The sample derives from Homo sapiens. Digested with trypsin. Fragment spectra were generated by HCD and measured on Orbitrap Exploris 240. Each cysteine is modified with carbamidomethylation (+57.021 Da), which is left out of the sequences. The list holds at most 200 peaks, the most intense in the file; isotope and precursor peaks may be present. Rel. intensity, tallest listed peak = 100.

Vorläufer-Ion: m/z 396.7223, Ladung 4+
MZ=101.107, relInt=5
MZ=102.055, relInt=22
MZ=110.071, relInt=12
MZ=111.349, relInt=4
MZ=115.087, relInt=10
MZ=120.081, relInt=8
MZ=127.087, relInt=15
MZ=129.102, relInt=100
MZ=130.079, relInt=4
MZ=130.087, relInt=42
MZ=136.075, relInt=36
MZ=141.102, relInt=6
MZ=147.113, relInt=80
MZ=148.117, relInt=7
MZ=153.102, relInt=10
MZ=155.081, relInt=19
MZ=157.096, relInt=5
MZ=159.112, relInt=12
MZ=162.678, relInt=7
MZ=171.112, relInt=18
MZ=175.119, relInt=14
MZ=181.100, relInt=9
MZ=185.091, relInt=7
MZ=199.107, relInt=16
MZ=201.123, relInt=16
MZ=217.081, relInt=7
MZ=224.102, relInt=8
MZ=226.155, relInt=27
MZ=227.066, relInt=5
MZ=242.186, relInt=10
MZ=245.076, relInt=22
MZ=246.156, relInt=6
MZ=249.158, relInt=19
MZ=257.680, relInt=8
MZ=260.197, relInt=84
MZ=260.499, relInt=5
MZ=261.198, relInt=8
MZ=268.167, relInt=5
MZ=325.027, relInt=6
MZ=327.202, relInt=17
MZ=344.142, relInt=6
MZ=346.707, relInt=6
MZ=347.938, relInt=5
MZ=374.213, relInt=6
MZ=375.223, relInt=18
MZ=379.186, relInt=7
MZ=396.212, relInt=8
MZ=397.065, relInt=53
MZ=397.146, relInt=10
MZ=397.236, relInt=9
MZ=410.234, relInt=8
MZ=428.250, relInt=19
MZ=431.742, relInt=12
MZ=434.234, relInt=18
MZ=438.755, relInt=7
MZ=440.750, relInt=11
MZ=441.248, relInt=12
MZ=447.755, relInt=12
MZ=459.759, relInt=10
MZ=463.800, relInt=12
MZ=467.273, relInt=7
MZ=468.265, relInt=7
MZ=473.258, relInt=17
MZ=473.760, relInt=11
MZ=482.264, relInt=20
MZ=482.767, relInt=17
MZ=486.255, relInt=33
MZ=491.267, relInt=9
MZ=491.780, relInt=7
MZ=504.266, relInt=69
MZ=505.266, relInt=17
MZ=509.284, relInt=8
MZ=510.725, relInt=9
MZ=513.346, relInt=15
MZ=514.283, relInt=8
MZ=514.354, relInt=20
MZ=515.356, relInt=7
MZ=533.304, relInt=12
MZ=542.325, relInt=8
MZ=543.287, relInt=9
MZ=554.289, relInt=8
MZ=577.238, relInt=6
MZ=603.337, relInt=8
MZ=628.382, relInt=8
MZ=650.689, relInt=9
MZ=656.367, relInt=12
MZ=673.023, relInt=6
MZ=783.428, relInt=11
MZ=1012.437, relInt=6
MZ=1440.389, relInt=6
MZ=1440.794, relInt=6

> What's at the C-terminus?
The residue is lysine (K).

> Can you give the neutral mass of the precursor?
1582.860 Da, where the mass equals 4 times (m/z − 1.00728).

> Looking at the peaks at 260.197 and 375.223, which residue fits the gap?
Subtraction gives 115.026, which matches the residue mass of aspartate (D) (115.027).

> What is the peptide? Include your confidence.
TPKTPKGPSSVEDIK
Assignment confidence: 99%

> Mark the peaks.
immonium K: 101.107
immonium E: 102.055
y1-H2O: 129.102
y1-NH3: 130.087
y1: 147.113
y1 13C: 148.117
a2: 171.112
b2-H2O: 181.100
b2: 199.107
y2-H2O: 242.186
y2: 260.197
y2 13C: 261.198
b3: 327.202
internal-VED: 344.142
b7-H2O++: 346.707
y3: 375.223
b4: 428.250
b9++: 447.755
b10-H2O++: 482.264
b10-H2O++ 13C: 482.767
y4-H2O: 486.255
b10++: 491.267
y4: 504.266
y4 13C: 505.266
internal-PKGPSS: 554.289
y5: 603.337

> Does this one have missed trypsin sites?
Yes, 2: after K3 and K6.

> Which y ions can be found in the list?
y1, y2, y3, y4 and y5.